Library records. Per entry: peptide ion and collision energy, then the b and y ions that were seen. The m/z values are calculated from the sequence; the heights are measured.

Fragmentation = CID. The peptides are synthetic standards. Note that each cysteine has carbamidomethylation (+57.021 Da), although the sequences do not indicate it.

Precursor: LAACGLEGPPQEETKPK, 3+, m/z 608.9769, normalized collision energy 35
(185.128, 4) "b2"
(256.166, 2) "b3"
(416.196, 2) "b4"
(473.218, 1) "b5"
(527.282, 3) "y9++"
(555.793, 12) "y10++"
(586.302, 1) "b6"
(620.314, 3) "y11++"
(676.856, 2) "y12++"
(705.367, 26) "y13++"
(715.344, 2) "b7"
(772.366, 1) "b8"
(785.383, 24) "y14++"
(820.901, 100) "y15++"
(856.420, 21) "y16++"

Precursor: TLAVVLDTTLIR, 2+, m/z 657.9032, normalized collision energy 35
(215.139, 16) "b2"
(286.176, 23) "b3"
(288.203, 29) "y2"
(359.708, 5) "y6++"
(385.245, 35) "b4"
(401.287, 29) "y3"
(416.250, 5) "y7++"
(465.785, 21) "y8++"
(484.313, 39) "b5"
(502.335, 19) "y4"
(515.319, 8) "y9++"
(550.837, 16) "y10++"
(597.397, 34) "b6"
(603.382, 29) "y5"
(607.379, 8) "y11++"
(712.424, 12) "b7"
(718.409, 68) "y6"
(813.472, 16) "b8"
(831.493, 95) "y7"
(914.519, 17) "b9"
(930.562, 100) "y8"
(1027.603, 22) "b10"
(1029.630, 19) "y9"
(1100.667, 29) "y10"
(1140.688, 23) "b11"

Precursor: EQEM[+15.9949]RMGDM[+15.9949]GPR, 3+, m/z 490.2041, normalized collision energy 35
(238.618, 3) "y4++"
(258.108, 2) "b2"
(272.172, 5) "y2"
(329.193, 39) "y3"
(390.162, 2) "y7++"
(468.213, 53) "y8++"
(476.229, 100) "y4"
(497.192, 3) "b8++"
(541.731, 66) "y9++"
(591.255, 5) "y5"
(606.252, 58) "y10++"
(648.277, 8) "y6"
(779.317, 2) "y7"

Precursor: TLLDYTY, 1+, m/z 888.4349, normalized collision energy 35
(283.129, 3) "y2"
(328.223, 2) "b3"
(443.250, 15) "b4"
(446.192, 8) "y3"
(561.219, 13) "y4"
(606.313, 70) "b5"
(674.303, 20) "y5"
(707.361, 100) "b6"

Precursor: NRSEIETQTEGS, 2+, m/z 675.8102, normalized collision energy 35
(271.151, 5) "b2"
(292.114, 8) "y3"
(358.183, 6) "b3"
(393.162, 23) "y4"
(415.704, 3) "b7++"
(479.733, 6) "b8++"
(487.226, 14) "b4"
(521.220, 41) "y5"
(530.257, 23) "b9++"
(594.778, 97) "b10++"
(600.310, 62) "b5"
(618.789, 11) "y11++"
(622.268, 53) "y6"
(623.289, 100) "b11++"
(729.353, 77) "b6"
(751.310, 30) "y7"
(830.400, 31) "b7"
(864.395, 11) "y8"
(958.459, 73) "b8"
(993.437, 3) "y9"
(1059.506, 33) "b9"
(1080.469, 11) "y10"
(1188.549, 9) "b10"

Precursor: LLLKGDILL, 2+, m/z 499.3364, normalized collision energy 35
(227.175, 21) "b2"
(245.186, 14) "y2"
(340.259, 4) "b3"
(358.270, 1) "y3"
(377.247, 3) "b7++"
(386.252, 1) "y7++"
(433.789, 50) "b8++"
(442.794, 5) "y8++"
(468.354, 6) "b4"
(530.318, 3) "y5"
(640.403, 6) "b6"
(658.413, 6) "y6"
(753.487, 67) "b7"
(771.497, 52) "y7"
(866.571, 100) "b8"
(884.582, 2) "y8"